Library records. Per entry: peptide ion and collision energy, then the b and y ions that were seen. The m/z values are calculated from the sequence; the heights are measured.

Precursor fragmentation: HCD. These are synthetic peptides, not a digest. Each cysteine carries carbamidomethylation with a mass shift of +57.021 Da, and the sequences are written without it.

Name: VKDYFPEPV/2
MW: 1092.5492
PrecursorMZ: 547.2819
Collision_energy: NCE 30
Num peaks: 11
215.139 999 y2
228.171 30 b2
343.198 30 b3
375.695 30 b6 2+
441.234 60 y4
506.261 30 b4
588.303 30 y5
653.329 120 b5
750.382 10 b6
879.425 210 b7
994.488 10 y8

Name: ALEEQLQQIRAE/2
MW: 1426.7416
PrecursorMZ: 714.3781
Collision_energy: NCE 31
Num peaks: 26
148.060 50 y1
185.128 609 b2
219.098 50 y2
314.171 300 b3
372.704 10 y6 2+
375.199 999 y3
429.246 20 y7 2+
443.214 180 b4
488.283 480 y4
493.275 30 y8 2+
557.796 30 y9 2+
571.272 190 b5
605.333 50 b10 2+
616.341 659 y5
640.852 10 b11 2+
678.859 20 y11 2+
684.356 200 b6
744.400 819 y6
812.415 70 b7
857.484 629 y7
940.473 90 b8
985.543 400 y8
1053.557 60 b9
1114.585 390 y9
1209.659 30 b10
1243.628 290 y10

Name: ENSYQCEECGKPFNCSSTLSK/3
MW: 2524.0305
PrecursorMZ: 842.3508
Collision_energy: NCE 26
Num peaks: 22
234.145 90 y2
244.093 120 b2
331.125 100 b3
347.229 30 y3
448.277 30 y4
535.309 40 y5
570.771 180 y10 2+
622.247 30 b5
622.341 50 y6
634.819 50 y11 2+
663.330 140 y12 2+
743.345 290 y13 2+
782.371 80 y7
807.866 200 y14 2+
872.387 250 y15 2+
896.414 90 y8
952.403 999 y16 2+
1016.432 460 y17 2+
1097.964 310 y18 2+
1140.535 639 y10
1141.480 370 y19 2+
1325.652 30 y12

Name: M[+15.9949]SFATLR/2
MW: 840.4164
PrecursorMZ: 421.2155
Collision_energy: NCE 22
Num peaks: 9
175.119 110 y1
235.075 470 b2
288.203 120 y2
304.182 60 y5 2+
382.143 210 b3
453.180 30 b4
460.288 969 y4
607.356 999 y5
694.388 450 y6

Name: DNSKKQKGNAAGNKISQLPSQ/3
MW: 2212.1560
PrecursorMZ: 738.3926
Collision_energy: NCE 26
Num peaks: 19
147.076 185 y1
234.108 92 y2
331.161 814 y3
444.245 74 y4
500.762 19 b9 2+
536.281 55 b10 2+
571.799 92 b11 2+
572.304 37 y5
573.299 19 b5
657.331 19 b13 2+
721.379 37 b14 2+
777.921 74 b15 2+
821.437 37 b16 2+
884.987 55 y17 2+
885.466 148 b17 2+
942.008 999 b18 2+
1034.051 92 b20 2+
1071.579 37 y10
1142.616 19 y11

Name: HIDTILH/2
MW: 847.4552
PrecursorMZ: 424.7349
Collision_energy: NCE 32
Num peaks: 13
156.077 999 y1
251.150 280 b2
269.161 240 y2
290.658 20 b5 2+
299.663 30 y5 2+
366.177 80 b3
382.245 10 y3
467.225 190 b4
483.293 30 y4
580.309 150 b5
598.320 90 y5
693.393 70 b6
711.404 60 y6

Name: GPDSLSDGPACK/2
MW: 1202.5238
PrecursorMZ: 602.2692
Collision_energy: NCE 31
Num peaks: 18
147.113 70 y1
155.081 170 b2
270.108 320 b3
307.143 190 y2
357.140 150 b4
378.181 30 y3
470.225 80 b5
475.233 130 y4
532.255 490 y5
557.257 20 b6
573.758 140 y11 2+
647.282 240 y6
672.284 30 b7
734.314 999 y7
847.398 310 y8
934.430 330 y9
1049.457 290 y10
1057.426 10 b11

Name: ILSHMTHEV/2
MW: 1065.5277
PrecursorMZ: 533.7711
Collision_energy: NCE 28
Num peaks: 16
118.086 90 y1
227.175 360 b2
247.129 100 y2
377.171 330 y6 2+
384.188 190 y3
410.710 310 b7 2+
420.687 759 y7 2+
475.232 559 b8 2+
477.229 599 y8 2+
485.235 120 y4
616.276 240 y5
683.354 110 b6
753.335 190 y6
820.413 190 b7
840.367 999 y7
953.451 200 y8

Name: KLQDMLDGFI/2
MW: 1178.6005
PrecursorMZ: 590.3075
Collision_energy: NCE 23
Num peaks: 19
132.102 819 y1
242.186 20 b2
279.170 240 y2
336.192 80 y3
365.202 30 b6 2+
370.245 130 b3
422.715 40 b7 2+
451.219 250 y4
485.272 40 b4
524.760 260 b9 2+
564.303 70 y5
616.312 150 b5
695.343 10 y6
729.396 260 b6
810.370 30 y7
844.423 240 b7
901.445 999 b8
938.429 20 y8
1048.513 999 b9

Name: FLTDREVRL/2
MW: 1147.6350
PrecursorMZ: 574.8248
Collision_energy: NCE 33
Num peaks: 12
132.102 187 y1
261.160 362 b2
336.711 999 y5 2+
387.271 692 y3
444.749 132 y7 2+
501.291 132 y8 2+
509.277 450 b8 2+
516.314 143 y4
633.336 165 b5
762.378 758 b6
861.446 209 b7
888.490 99 y7

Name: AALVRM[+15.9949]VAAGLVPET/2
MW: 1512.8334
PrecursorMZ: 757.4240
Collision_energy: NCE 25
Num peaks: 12
249.108 20 y2
346.161 999 y3
445.229 60 y4
478.771 70 b10 2+
535.313 100 b11 2+
584.847 40 b12 2+
757.439 30 b7
828.476 20 b8
899.513 30 b9
956.535 60 b10
1069.619 100 b11
1168.687 749 b12